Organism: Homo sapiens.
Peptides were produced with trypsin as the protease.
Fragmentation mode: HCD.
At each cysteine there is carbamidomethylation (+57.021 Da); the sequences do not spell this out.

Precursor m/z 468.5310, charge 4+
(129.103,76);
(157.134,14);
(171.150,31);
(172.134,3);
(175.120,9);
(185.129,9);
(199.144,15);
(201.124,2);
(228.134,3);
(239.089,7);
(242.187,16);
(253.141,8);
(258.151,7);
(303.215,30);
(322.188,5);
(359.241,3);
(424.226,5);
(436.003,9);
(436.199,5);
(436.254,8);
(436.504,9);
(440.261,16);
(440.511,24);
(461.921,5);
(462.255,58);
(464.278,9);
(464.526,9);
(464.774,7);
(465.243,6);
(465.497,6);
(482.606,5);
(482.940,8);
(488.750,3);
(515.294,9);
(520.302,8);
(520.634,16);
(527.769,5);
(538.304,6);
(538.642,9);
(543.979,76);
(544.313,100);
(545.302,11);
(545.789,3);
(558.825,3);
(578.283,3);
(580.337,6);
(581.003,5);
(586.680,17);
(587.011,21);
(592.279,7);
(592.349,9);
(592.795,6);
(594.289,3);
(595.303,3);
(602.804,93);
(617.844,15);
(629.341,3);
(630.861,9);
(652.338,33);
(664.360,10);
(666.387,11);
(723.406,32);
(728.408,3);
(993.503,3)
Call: LKALNATFRVKNPDKR
Confidence: 0.99
Runners-up: none found
Modified residues: none; Molecular formula: C83H143N27O22; Share of listed intensity explained: 45%; Bond coverage: 11 of 15; Organism: Homo sapiens; Precursor neutral mass: 1870.095 Da; Order not shown by the fragments: F8-K11, P13-D14
Peak annotations: y14+++ 13C = 544.31; y14+++ = 543.98; y12++ = 723.41; y2 = 303.22; y15++++ 13C = 440.51; y15+++ 13C = 587.01; y15+++ = 586.68; b2 = 242.19; y15++++ = 440.26; y11++ = 666.39; prec-NH3++++ = 464.28; prec-NH3++++ 13C = 464.53; y1 = 175.12; y10++ = 630.86; y4 = 515.29; y13+++ = 520.30; y12+++ 13C = 482.94; prec-NH3++++ 13C2 = 464.77; y4++ = 258.15; y9++ = 580.34; y12+++ = 482.61; y5 = 629.34